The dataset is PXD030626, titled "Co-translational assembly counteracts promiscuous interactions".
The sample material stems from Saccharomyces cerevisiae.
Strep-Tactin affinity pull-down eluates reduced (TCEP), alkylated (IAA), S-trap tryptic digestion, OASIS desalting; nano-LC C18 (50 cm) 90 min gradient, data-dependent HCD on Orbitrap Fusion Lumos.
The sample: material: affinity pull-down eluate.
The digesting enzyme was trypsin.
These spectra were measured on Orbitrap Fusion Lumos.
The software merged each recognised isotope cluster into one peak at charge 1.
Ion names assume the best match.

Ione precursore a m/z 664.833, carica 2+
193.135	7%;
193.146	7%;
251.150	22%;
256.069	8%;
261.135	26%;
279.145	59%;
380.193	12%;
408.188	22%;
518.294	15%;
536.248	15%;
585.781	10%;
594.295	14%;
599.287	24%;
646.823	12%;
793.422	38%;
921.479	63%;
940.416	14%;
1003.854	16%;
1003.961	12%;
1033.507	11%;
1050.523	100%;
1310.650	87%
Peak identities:
- y4, 518.294
- y6, 793.422
- y7, 921.479
- y8, 1050.523
- y9²⁺, 594.295
- b2, 279.145
- b3, 408.188
- b4, 536.248
- b7, 940.416
- y9-NH3²⁺, 585.781
- b2-H2O, 261.135
- a2, 251.150
- a3, 380.193
Assignment: (+27.99)-IHEQQFELTR
ID confidence: 0.85
Alternatives: n/a
Mods: formylation on the N-terminus
Chemical formula: C58H89N17O19
Calculated mass: 1327.6521 Da
Bond coverage: 6 of 9
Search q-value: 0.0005
Protein: Nucleoporin NUP82 (NUP82, P40368)
Measured neutral mass: 1327.651 Da
Order not fixed by the main ion series: Q5-F6, L8-R10